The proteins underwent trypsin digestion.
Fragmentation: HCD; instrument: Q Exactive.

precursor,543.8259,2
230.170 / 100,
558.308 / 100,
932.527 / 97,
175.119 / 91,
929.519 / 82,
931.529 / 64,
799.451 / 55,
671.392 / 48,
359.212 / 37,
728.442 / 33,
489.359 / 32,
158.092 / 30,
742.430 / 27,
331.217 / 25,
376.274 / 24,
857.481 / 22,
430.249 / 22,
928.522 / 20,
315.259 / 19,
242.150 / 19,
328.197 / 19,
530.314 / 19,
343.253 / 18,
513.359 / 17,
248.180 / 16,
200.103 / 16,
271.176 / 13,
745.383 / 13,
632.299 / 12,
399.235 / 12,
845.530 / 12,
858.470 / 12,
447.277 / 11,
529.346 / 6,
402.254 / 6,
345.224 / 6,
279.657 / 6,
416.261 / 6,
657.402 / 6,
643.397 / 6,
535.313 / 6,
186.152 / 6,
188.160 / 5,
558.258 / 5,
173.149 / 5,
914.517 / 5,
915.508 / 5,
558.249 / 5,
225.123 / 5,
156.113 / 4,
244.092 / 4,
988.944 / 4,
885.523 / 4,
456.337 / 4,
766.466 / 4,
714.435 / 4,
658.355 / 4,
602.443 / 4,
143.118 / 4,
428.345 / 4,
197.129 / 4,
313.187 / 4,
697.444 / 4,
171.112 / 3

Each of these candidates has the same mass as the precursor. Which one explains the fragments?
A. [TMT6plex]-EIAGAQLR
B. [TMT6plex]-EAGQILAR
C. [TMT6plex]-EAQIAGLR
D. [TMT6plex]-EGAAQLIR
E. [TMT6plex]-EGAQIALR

(C)
Matched b and y ions per candidate: 6 for A, 5 for B, 12 for C, 6 for D and 4 for E.

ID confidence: 0.99
Ion assignments: {"143.118": "GL-CO internal", "158.092": "y1-NH3", "171.112": "GL internal", "175.119": "y1", "200.103": "AQ internal", "230.170": "tag ion", "242.150": "QI internal", "271.176": "y2-NH3", "313.187": "AQI internal", "328.197": "y3-NH3", "331.217": "a1", "345.224": "y3", "359.212": "b1", "399.235": "y4-NH3", "402.254": "a2", "416.261": "y4", "430.249": "b2", "529.346": "y5", "530.314": "a3", "535.313": "precursor-NH3(2+)", "558.308": "b3", "643.397": "a4", "657.402": "y6", "671.392": "b4", "714.435": "a5", "728.442": "y7", "742.430": "b5", "799.451": "b6"}